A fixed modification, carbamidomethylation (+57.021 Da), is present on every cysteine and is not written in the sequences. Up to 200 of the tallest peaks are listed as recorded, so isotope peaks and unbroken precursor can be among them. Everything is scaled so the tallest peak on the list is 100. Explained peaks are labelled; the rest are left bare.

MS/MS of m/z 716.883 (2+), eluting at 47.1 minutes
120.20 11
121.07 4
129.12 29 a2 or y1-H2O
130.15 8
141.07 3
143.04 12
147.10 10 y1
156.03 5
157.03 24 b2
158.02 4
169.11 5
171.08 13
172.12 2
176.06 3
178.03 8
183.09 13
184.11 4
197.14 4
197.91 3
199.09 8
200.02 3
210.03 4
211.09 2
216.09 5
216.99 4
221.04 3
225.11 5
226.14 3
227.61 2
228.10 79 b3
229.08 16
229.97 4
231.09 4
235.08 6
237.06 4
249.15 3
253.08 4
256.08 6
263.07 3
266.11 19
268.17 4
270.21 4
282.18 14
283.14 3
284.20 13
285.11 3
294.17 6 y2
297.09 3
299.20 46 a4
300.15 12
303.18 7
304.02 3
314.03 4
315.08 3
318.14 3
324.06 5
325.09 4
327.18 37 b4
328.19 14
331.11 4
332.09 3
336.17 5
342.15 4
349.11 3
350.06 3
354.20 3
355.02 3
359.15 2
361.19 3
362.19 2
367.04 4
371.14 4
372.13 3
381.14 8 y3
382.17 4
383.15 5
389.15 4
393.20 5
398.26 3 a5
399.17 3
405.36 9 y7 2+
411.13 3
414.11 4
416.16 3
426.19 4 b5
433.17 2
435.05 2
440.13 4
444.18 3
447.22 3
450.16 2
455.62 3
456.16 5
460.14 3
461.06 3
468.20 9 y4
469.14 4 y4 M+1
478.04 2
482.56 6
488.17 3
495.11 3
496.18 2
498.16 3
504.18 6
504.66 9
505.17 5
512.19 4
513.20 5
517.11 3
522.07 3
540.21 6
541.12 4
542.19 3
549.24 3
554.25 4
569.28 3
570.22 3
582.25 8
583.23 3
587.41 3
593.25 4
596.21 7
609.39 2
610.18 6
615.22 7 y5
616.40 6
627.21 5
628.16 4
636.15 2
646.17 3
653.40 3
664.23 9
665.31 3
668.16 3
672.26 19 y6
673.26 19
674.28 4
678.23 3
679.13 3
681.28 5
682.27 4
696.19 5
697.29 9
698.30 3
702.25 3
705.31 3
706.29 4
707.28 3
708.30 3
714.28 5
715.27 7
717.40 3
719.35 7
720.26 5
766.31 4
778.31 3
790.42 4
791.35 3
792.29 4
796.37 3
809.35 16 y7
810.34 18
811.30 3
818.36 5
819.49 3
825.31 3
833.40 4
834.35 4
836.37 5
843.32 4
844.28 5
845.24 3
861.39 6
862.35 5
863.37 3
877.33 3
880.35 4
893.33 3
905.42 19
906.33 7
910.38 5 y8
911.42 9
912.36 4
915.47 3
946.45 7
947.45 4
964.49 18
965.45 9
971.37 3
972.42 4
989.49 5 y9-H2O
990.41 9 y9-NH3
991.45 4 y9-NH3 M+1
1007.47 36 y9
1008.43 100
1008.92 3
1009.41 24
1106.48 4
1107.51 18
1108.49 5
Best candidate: VGAVVPTHGFSSFK
Chance of being right: 99%
Modified residues: none
Molecular formula: C67H101N17O18
Calculated monoisotopic mass: 1431.7510 Da
Bond coverage: 12 of 13
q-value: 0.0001
Precursor neutral mass: 1431.751 Da

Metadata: Enzymatic digestion was performed using trypsin. Fragmentation: HCD. Low-resolution MS/MS; allow 0.5 m/z on fragment masses.